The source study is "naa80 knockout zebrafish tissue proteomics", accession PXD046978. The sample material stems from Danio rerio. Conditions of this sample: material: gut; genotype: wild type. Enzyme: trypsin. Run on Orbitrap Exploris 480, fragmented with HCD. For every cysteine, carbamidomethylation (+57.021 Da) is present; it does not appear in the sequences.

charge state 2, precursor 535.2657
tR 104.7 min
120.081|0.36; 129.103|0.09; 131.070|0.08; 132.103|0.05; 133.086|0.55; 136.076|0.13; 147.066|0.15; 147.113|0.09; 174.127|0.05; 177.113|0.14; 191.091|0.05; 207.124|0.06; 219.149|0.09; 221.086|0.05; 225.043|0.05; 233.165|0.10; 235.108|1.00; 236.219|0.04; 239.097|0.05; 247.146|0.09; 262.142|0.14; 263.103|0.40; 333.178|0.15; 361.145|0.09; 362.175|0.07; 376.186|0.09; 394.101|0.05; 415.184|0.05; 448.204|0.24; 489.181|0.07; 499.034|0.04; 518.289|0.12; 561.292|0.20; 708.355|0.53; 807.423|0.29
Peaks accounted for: 147.113 (y1 +K); 262.142 (y2 +D); 333.178 (y3 +A); 448.204 (y4 +D); 561.292 (y5 +I); 708.355 (y6 +F); 807.423 (y7 +V); 263.103 (b2 +DF); 362.175 (b3 +V); 129.103 (y1-H2O); 235.108 (a2); 219.149 (FV-CO internal); 247.146 (FV internal); 376.186 (FID internal); 415.184 (IDAD internal); 120.081 (immonium F)
Interpretation: DFVFIDADK (confidence 99%)
Modified residues: none
Explained intensity: 67%
Backbone bonds with an ion: 7 of 8
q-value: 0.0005
Peptide ends: one end was not made by the enzyme
Stretches of unproven order: D1-F2